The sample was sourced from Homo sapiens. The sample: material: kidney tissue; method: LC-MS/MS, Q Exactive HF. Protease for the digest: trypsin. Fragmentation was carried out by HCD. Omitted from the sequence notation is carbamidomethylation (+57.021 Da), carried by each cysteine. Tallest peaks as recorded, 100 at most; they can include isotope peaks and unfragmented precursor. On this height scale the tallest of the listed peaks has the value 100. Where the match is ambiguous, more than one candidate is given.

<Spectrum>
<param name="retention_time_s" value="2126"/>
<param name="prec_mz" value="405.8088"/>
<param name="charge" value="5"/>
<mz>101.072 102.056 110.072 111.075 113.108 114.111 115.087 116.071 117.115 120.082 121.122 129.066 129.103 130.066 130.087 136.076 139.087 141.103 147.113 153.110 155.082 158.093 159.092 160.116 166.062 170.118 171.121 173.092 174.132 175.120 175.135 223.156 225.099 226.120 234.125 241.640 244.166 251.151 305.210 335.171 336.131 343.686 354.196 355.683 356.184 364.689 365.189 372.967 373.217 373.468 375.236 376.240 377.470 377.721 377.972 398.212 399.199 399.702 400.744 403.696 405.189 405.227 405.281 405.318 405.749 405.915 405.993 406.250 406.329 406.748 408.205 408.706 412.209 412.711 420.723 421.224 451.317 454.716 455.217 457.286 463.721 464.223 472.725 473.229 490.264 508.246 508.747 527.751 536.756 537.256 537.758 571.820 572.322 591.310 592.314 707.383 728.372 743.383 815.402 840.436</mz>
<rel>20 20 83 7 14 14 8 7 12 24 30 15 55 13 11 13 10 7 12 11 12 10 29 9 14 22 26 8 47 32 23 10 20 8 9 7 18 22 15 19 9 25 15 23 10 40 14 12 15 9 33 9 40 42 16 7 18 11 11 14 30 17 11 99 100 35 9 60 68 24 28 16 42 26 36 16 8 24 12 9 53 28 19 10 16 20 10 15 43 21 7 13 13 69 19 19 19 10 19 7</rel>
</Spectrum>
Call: KKWENPGLGAESHTDSLR
Assignment confidence: 99%
Next best: none
Modified residues: none | Chemical formula: C87H137N27O29 | Mass error: +0.0 ppm | Explained intensity: 47% | Bonds covered: 12 of 17 | Protein match: LIM domain and actin-binding protein 1 (LIMA1, Q9UHB6) | Organism: Homo sapiens | Measured neutral mass: 2024.008 Da | Order taken from the database: W3-N5, P6-G7, S16-L17
Explained peaks:
- y(1), 175.120
- y(3), 375.236
- y(4), 490.264
- y(5), 591.310
- y(6), 728.372
- y(6)^2, 364.689
- y(7), 815.402
- y(7)^2, 408.205
- y(8)^2, 472.725
- y(9)^2, 508.246
- y(10)^2, 536.756
- b(2)^2, 129.103
- b(5)^2, 343.686
- b(7), 840.436
- b(7)^2, 420.723
- y(1)-NH3, 158.093
- y(6)-H2O^2, 355.683
- y(7)-H2O^2, 399.199
- y(8)-H2O^2, 463.721
- y(10)-H2O^2, 527.751
- b(5)-NH3^2, 335.171
- b(7)-NH3^2, 412.209
- internal-GA-CO, 101.072
- internal-GA, 129.066
- internal-PG, 155.082
- internal-SH, 225.099
- imm. E, 102.056
- imm. H, 110.072
- imm. W, 159.092
- imm. H isotope, 111.075
- y(6)-H2O^2 isotope, 356.184
- y(6)^2 isotope, 365.189
- y(3) isotope, 376.240
- y(7)-H2O^2 isotope, 399.702
- y(7)^2 isotope, 408.706
- b(7)-NH3^2 isotope, 412.711
- b(7)^2 isotope, 421.224
- y(8)-H2O^2 isotope, 464.223
- y(8)^2 isotope, 473.229
- y(9)^2 isotope, 508.747
- y(10)^2 isotope, 537.256
- y(10)^2 2nd isotope, 537.758
- y(5) isotope, 592.314